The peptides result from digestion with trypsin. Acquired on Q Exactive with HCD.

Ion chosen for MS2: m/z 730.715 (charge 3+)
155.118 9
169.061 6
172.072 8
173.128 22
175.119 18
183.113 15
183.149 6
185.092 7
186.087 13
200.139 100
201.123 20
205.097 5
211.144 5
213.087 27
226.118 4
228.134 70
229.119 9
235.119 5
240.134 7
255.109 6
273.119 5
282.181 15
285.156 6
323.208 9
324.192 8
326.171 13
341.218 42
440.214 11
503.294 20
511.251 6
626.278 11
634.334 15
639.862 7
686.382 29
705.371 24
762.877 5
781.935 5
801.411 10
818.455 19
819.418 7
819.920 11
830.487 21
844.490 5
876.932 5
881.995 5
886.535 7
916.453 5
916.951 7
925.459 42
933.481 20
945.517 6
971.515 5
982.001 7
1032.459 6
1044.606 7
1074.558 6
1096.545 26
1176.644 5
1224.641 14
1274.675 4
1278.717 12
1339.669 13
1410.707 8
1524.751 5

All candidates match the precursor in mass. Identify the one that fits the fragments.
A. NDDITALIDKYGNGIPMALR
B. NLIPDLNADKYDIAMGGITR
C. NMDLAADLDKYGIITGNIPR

Choice B, NLIPDLNADKYDIAMGGITR. Matched b and y ions stand at 2 for A, 18 for B and 1 for C.

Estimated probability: 99%
Peaks accounted for: 200.139 [a2], 228.134 [b2], 925.459 [y17++], 341.218 [b3], 213.087 [int(PD)], 1096.545 [y10], 705.371 [y7], 201.123 [int(DL-CO)], 933.481 [y9], 503.294 [y5], 818.455 [y8], 175.119 [y1], 634.334 [y6], 1224.641 [y11], 186.087 [int(NA)], 326.171 [int(IPD)], 1339.669 [y12], 440.214 [int(PDLN)], 819.920 [y15++ isotope], 626.278 [int(PDLNAD)], 229.119 [int(DL)], 323.208 [b3-H2O], 1410.707 [y13], 324.192 [b3-NH3], 916.951 [y17-NH3++], 185.092 [int(PD-CO)], 819.418 [y15++], 982.001 [y18++], 511.251 [int(PDLNA)], 183.149 [int(IP-CO)], 211.144 [int(IP)], 1524.751 [y14], 916.453 [y9-NH3], 762.877 [y14++], 876.932 [y16++]